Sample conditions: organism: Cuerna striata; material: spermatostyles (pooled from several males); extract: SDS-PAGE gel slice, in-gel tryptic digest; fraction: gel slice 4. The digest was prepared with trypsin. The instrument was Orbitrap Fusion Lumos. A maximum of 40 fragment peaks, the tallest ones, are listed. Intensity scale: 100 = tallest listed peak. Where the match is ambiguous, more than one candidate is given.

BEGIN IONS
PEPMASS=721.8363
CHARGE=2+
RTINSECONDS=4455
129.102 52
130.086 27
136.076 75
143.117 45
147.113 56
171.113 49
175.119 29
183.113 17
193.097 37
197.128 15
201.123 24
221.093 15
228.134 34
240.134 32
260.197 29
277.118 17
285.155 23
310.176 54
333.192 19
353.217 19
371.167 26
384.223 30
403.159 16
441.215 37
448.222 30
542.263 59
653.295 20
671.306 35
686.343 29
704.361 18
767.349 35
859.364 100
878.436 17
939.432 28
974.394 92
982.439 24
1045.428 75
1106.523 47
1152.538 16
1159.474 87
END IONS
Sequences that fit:
1. LGINADGMETMYK (0.99)
Mods: none; Precursor error: -0.1 ppm; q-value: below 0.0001; Order taken from the database: L1-G2, G7-M8
Annotated peaks: 147.113 = y1, 310.176 = y2, 441.215 = y3, 542.263 = y4, 671.306 = y5, 859.364 = y7, 974.394 = y8, 1045.428 = y9, 1159.474 = y10, 171.113 = b2, 129.102 = y1-H2O, 130.086 = y1-NH3, 653.295 = y5-H2O, 143.117 = a2, 228.134 = internal IN, 285.155 = internal GIN, 136.076 = imm. Y